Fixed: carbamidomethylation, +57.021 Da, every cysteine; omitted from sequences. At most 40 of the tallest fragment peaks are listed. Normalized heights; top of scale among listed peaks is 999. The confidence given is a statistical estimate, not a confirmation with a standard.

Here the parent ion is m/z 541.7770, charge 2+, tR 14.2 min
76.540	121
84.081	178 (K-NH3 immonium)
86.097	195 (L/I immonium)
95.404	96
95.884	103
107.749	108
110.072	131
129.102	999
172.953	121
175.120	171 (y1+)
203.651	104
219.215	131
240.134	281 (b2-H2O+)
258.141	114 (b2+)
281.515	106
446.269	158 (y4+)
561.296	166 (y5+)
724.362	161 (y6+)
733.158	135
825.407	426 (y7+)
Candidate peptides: {"EKTYDLTGR": "99%"}
PTMs: none
Precursor mass error: -0.9 ppm
Bonds covered: 5 of 8
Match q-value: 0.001
Protein: Ceramide-binding protein SVF1 (ASPBRDRAFT_56258, A0A1L9UFS8)
Measured neutral mass: 1081.539 Da
Residues whose order the peaks leave open: E1-K2, L6-G8

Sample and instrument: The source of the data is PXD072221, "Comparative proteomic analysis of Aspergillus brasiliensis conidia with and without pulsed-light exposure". The sample comes from Aspergillus brasiliensis CBS 101740. Sample conditions: strain: CBS 101740; material: conidia; treatment: untreated control; dose: 0 J/cm2. Peptides were generated by digestion with trypsin. The spectra were recorded on Q Exactive HF.